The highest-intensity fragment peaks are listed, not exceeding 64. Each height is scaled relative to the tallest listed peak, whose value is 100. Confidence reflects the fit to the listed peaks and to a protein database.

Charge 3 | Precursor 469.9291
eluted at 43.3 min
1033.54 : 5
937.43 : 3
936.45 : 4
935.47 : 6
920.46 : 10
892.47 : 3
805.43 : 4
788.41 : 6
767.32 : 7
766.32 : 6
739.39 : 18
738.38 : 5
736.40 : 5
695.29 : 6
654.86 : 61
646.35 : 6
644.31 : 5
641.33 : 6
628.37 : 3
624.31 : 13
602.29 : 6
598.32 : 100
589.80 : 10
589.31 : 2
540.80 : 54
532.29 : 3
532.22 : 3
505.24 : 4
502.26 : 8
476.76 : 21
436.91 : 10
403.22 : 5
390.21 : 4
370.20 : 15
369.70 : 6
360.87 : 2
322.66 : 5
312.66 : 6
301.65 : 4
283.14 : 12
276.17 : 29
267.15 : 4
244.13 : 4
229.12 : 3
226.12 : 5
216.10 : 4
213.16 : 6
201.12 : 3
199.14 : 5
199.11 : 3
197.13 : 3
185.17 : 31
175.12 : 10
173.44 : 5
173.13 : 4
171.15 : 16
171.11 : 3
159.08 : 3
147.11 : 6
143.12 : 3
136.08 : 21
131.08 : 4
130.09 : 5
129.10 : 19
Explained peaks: y1 (175.12), y2 (276.17), y4 (502.26), y6 (805.43), y6++ (403.22), y7++ (476.76), y8++ (540.80), y8+++ (360.87), y9++ (598.32), y10++ (654.86), y10+++ (436.91), b2 (213.16), y5-NH3 (641.33), y6-NH3 (788.41), y7-NH3 (935.47), y8-NH3++ (532.29), y9-H2O++ (589.31), y9-NH3++ (589.80), y10-NH3++ (646.35), a2 (185.17), internal LD-CO (201.12), internal LD (229.12), internal DK (244.13)
Top candidate: VLDKFFRPETR
Est. probability: 99%
PTMs: none | Theoretical neutral mass: 1406.7670 Da | Cleavages seen: 8 of 10 | Source protein: 3 beta-hydroxysteroid dehydrogenase/Delta 5-->4-isomerase type 6 (Hsd3b6, O35469) | Taxon: Mus musculus | Measured neutral mass: 1406.765 Da

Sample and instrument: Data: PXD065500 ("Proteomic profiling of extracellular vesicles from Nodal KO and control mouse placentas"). The sample originates from Mus musculus. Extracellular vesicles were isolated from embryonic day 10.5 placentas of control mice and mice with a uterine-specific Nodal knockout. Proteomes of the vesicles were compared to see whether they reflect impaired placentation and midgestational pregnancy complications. Conditions of this sample: material: placental extracellular vesicles; time: embryonic day 10.5; extract: size exclusion chromatography EVs, gel band. The digestion used trypsin. MS instrument: Orbitrap Fusion.